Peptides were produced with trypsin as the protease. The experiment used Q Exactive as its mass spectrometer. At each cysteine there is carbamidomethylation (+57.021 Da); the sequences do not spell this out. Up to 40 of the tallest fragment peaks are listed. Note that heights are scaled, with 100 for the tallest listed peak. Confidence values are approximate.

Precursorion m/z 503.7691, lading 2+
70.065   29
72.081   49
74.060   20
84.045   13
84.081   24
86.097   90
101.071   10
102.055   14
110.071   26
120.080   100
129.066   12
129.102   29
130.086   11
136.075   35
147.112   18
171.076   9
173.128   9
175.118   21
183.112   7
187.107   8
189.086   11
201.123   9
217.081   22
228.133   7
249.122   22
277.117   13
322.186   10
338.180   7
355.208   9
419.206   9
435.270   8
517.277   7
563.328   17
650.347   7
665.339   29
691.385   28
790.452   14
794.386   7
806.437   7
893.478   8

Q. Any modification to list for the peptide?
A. Modifications to report: none.

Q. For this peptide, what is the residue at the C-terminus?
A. Arginine, R.

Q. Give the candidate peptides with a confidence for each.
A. TDVQQIFR
Certainty: 99%

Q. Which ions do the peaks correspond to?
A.
120.080	imm. F
86.097	imm. L/I
72.081	imm. V
691.385	y5+
217.081	b2+
175.118	y1+
74.060	a1+
563.328	y4+
790.452	y6+
84.045	imm. Q-NH3
189.086	a2+
322.186	y2+
101.071	imm. Q
435.270	y3+
228.133	int. VQ
517.277	int. QQIF